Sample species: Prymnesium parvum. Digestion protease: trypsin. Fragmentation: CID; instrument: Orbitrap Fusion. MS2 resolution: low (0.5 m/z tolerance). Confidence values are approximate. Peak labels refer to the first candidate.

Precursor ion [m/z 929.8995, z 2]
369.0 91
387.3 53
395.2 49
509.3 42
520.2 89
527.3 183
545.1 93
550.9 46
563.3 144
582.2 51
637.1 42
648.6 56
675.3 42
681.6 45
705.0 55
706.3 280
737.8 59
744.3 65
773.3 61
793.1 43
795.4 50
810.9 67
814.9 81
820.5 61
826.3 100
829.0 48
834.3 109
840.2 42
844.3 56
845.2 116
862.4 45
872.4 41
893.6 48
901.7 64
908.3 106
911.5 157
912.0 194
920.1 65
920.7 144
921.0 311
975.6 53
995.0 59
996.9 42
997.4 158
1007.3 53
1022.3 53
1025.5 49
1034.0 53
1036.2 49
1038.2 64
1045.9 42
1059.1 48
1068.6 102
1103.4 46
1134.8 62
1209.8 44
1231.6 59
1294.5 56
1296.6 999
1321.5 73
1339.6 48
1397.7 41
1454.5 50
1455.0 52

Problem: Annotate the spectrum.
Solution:
387.3	b_4-H2O
520.2	y_5
545.1	b_6-H2O
563.3	b_6
706.3	y_6
773.3	b_8-H2O
829.0	y_15++
834.3	y_7
844.3	b_9-H2O
862.4	b_9
872.4	y_16++
921.0	p-H2O++
997.4	y_8
1007.3	b_10-H2O
1025.5	b_10
1068.6	y_9
1296.6	y_11
1321.5	b_12-H2O
1339.6	b_12
1397.7	y_12
1454.5	y_13

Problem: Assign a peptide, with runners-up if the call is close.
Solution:
  DSTTGTPMAYQWSNGSR, probability 99%

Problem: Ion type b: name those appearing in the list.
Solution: b6, b9, b10 and b12.

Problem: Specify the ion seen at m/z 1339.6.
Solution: What appears at m/z 1339.6 is b_12, namely the first 12 residues (DSTTGTPMAYQW), charge 1+.

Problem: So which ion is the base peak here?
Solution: m/z 1296.6 is due to y_11, that is, the last 11 residues (PMAYQWSNGSR), charge 1+.

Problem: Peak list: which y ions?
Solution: y5, y6, y7, y8, y9, y11, y12, y13, y15 and y16.